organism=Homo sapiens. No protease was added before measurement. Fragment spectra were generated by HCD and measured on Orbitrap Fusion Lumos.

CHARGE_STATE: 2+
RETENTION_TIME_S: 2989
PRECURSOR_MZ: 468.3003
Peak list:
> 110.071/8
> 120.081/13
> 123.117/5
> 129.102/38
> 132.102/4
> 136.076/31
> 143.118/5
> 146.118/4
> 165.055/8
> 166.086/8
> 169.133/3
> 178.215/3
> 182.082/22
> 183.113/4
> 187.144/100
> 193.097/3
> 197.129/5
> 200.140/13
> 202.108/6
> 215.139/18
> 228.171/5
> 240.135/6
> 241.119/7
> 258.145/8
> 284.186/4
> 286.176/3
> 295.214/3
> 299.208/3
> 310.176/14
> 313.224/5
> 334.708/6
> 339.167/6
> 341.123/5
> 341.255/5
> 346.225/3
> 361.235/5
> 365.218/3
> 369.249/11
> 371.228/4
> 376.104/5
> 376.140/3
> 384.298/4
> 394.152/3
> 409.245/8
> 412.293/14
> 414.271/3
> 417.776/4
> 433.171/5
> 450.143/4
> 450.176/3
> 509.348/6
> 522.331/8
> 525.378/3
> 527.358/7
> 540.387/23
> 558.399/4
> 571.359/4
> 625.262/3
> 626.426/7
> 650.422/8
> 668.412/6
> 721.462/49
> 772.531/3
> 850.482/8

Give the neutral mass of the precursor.
934.586 Da, calculated as (m/z − 1.00728) × 2.

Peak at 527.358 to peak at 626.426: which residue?
It works out to 99.068, which fits valine (V) (residue mass 99.068).

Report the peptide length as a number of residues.
Residues: 8.

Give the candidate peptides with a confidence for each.
TIAKLVKY
Confidence: very strong, 99%

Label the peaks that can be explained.
187.14: a2 | 721.46: y6 | 136.08: imm(Y) | 182.08: y1 | 215.14: b2 | 412.29: internal-AKLV | 310.18: y2 | 200.14: internal-AK | 369.25: b7-NH3^2 | 522.33: y4 | 650.42: y5 | 409.25: y3 | 626.43: b6 | 527.36: b5 | 509.35: b5-H2O | 197.13: b2-H2O | 313.22: internal-IAK | 361.24: y6^2 | 341.26: internal-KLV | 228.17: internal-VK | 417.78: y7^2 | 414.27: b4 | 286.18: b3

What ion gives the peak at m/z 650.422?
The identity of the m/z 650.422 peak is y5: the last 5 residues (KLVKY), charge 1+.

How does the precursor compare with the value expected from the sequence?
Calculated m/z 468.2999 implies an error of +1.0 ppm.

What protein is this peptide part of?
Glutamine--fructose-6-phosphate aminotransferase [isomerizing] 1 (GFPT1, Q06210), residues 151 to 158.